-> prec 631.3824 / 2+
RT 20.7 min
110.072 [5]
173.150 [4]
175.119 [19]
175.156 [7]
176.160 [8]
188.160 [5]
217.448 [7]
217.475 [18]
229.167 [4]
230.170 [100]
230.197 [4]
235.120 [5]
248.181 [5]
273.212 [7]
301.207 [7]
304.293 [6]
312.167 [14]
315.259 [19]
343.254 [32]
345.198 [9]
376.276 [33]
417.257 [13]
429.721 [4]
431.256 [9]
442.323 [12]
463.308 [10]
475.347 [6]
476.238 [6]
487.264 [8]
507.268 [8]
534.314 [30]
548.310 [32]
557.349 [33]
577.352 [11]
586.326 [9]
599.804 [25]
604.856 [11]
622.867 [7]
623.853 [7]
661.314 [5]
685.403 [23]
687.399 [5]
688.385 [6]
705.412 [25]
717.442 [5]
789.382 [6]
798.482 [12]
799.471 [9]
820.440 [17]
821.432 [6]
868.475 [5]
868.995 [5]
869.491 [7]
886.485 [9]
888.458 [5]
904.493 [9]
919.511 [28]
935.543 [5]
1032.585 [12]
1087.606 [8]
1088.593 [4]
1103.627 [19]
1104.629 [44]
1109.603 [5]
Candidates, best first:
1. [TMT6plex]-IVDQNSK[TMT6plex] (prob. 99%)
PTMs: a TMT 6/10/11-plex tag on the N-terminus and a TMT 6/10/11-plex tag on K7
Monoisotopic mass: 1260.7443 Da
Precursor error: +4.7 ppm
Bond coverage: 6 of 6
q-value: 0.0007
Protein: Carboxypeptidase E (Cpe, P15087)
Position in protein: 218-224
Organism: Rattus norvegicus
Residues the ladder does not order: none
Explained peaks:
| m/z | ion |
|---|---|
| 230.170 | tag ion |
| 376.276 | y_1 |
| 557.349 | b_3 |
| 343.254 | b_1 |
| 919.511 | y_6 |
| 705.412 | y_4 |
| 685.403 | b_4 |
| 315.259 | a_1 |
| 820.440 | y_5 |
| 442.323 | b_2 |
| 577.352 | y_3 |
| 463.308 | y_2 |
| 886.485 | b_6 |
| 622.867 | p-NH3++ |
| 688.385 | y_4-NH3 |
| 687.399 | y_4-H2O |
| 868.475 | b_6-H2O |

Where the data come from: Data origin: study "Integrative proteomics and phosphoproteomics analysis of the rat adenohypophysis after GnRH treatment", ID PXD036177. The material is from Rattus norvegicus. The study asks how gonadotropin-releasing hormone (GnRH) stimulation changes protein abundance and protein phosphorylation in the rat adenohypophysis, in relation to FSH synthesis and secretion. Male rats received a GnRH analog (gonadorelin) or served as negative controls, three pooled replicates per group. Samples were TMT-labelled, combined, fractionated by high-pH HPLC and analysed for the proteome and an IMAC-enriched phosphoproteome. Sample details: material: adenohypophysis; multiplexed conditions: negative control and GnRH (gonadorelin) treated. The digesting enzyme was trypsin. Fragmentation was carried out by HCD, with Q Exactive HF as the instrument.